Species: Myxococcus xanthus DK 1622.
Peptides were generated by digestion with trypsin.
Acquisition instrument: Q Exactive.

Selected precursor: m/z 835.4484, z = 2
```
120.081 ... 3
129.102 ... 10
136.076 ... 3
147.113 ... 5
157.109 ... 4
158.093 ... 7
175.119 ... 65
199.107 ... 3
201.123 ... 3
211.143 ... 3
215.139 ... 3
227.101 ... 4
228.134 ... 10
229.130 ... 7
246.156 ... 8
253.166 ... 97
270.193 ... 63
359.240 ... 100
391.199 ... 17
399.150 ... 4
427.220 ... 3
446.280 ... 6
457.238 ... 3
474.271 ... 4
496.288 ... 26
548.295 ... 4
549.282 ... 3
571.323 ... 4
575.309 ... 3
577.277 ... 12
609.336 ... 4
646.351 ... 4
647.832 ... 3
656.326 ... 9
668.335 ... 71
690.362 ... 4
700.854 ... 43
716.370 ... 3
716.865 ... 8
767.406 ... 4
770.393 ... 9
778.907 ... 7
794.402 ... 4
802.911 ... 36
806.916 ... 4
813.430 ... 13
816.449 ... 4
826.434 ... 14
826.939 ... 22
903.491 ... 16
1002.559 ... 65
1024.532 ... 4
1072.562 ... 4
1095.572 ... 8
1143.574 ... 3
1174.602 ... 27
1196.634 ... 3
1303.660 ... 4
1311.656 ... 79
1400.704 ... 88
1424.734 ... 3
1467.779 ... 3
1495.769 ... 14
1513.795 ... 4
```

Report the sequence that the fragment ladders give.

Precursor m/z 835.4484 at 2+ works out to 1668.882 Da neutral mass.

y series from the C-terminal end, starting value H2O + H+ (19.018):
y1 175.119: +156.101 = R
y2 246.156: +71.037 = A
y3 359.240: +113.084 = L/I
y4 474.271: +115.031 = D
y5 575.309: +101.038 = T
y6 646.351: +71.042 = A
y8 816.449: +170.098 = tentatively A + V, or G + L/I, order unknown
y9 903.491: +87.042 = S
y10 1002.559: +99.068 = V
y12 1174.602: +172.043 = tentatively D + G, order unknown
y13 1303.660: +129.058 = E
y14 1400.704: +97.044 = P
Beyond the last y ion, up to the whole peptide (MH+): 269.19 = tentatively L/I + R, order unknown

Reading the b ions from the N-terminus, with a proton (1.007) as the start:
b2 270.193: +269.186 = tentatively L/I + R, order unknown
b4 496.288: +226.095 = tentatively E + P, order unknown
b6 668.335: +172.047 = tentatively D + G, order unknown
b7 767.406: +99.071 = V
b ion 1024.532: +257.126 = tentatively A + W, or E + K, order unknown
b ion 1095.572: +71.040 = A
b ion 1196.634: +101.062 = T
b ion 1311.656: +115.022 = D
b ion 1424.734: +113.078 = L/I
b ion 1495.769: +71.035 = A
Last b ion to MH+ minus water: 156.11 = R

Combined: <gap 269.186>PE<gap 172.047>VS<gap 170.098>ATDLAR. These steps give only the mass of each gap. Read L as L or I.

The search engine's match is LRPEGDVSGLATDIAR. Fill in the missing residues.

269.186 = LR (calculated 269.185)
172.047 = GD (calculated 172.048)
170.098 = GL (calculated 170.106)
The peptide's calculated mass is 1668.879 Da.

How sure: firm
Identified fragments:
- y1-H2O, 157.11
- y1-NH3, 158.09
- y1, 175.12
- int. PE-CO, 199.11
- int. PE, 227.10
- y2-NH3, 229.13
- y2, 246.16
- b2-NH3, 253.17
- b2, 270.19
- y3, 359.24
- int. PEGD, 399.15
- y4-NH3, 457.24
- y4, 474.27
- b4, 496.29
- b11^2, 548.30
- y5, 575.31
- y6, 646.35
- b13^2, 656.33
- b6, 668.34
- y14^2, 700.85
- b7, 767.41
- y15-NH3^2, 770.39
- y15^2, 778.91
- y8, 816.45
- parent-H2O^2, 826.43
- parent-NH3^2, 826.94
- y9, 903.49
- y10, 1002.56
- b10, 1024.53
- b11, 1095.57
- y12, 1174.60
- b12, 1196.63
- y13, 1303.66
- b13, 1311.66
- y14, 1400.70
- b14, 1424.73
- a15, 1467.78
- b15, 1495.77